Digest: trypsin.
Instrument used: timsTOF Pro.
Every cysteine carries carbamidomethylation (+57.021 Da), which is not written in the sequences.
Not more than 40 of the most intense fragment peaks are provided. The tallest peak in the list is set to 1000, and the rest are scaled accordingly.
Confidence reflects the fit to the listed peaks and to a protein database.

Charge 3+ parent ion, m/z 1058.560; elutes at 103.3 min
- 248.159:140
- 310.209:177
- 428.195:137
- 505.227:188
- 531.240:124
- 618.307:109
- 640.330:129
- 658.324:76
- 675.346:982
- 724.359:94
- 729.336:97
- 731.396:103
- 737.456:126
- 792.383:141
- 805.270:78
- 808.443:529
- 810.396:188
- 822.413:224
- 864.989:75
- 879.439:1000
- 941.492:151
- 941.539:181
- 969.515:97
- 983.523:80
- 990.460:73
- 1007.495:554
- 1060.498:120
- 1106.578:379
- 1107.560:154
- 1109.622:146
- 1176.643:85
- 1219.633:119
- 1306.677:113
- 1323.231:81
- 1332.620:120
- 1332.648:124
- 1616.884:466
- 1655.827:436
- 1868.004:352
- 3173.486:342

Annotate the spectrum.
248.159  y2 +TK
675.346  y6
822.413  y7 +F
879.439  y8 +G
1007.495  y9 +Q
1106.578  y10 +V
1219.633  y11 +L
1306.677  y12 +S
808.443  y15²⁺ +PLV
864.989  y16²⁺ +L
531.240  b5
729.336  b7 +PT
941.492  b9 +VI
1332.620  b12 +DFE
1655.827  b15 +LLP
1868.004  b17 +LV
658.324  y6-NH3
990.460  y9-NH3
810.396  b8-H2O
310.209  int. PLV
428.195  int. PCAV
505.227  int. IDFE

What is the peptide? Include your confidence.
STIDNPTVIDFELLPLVSLVQGFPCAVTK, 99%

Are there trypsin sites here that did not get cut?
None.